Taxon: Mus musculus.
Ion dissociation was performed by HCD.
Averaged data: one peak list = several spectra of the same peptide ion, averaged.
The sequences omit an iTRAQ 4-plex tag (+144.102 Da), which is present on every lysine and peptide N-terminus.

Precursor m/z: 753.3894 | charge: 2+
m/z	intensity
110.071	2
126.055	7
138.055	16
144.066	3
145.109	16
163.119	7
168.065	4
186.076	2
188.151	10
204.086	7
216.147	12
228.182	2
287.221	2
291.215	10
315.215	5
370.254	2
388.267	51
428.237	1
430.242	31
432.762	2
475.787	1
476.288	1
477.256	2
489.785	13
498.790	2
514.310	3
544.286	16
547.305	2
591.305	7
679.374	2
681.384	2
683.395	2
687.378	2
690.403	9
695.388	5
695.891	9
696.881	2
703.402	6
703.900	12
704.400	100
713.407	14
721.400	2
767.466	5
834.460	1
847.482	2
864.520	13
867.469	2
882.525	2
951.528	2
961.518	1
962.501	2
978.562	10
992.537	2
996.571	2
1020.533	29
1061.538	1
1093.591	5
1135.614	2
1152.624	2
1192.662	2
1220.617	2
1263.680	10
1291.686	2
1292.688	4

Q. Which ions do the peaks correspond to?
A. {"145.109": "tag ion", "188.151": "a1", "216.147": "b1", "287.221": "a2", "291.215": "y1", "315.215": "b2", "370.254": "y2-H2O", "388.267": "y2", "430.242": "b3", "432.762": "y7-H3PO4^2", "489.785": "y8-H3PO4^2", "514.310": "y4-H3PO4", "544.286": "b4", "704.400": "precursor-H3PO4^2", "767.466": "y6-H3PO4", "864.520": "y7-H3PO4", "962.501": "y7", "978.562": "y8-H3PO4", "1020.533": "b9-H3PO4", "1093.591": "y9-H3PO4", "1192.662": "y10-H3PO4"}

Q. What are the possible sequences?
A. AVDNPPRGS(+79.97)PK (0.99)

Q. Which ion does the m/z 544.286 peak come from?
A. Ion b4 is the peak at m/z 544.286: the first 4 residues (AVDN), charge 1+.

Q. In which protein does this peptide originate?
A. RNA polymerase II-associated protein 3 (Rpap3, Q9D706), residues 421 to 431.

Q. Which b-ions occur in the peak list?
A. b1, b2, b3 and b4.

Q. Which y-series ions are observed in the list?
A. y1, y2 and y7.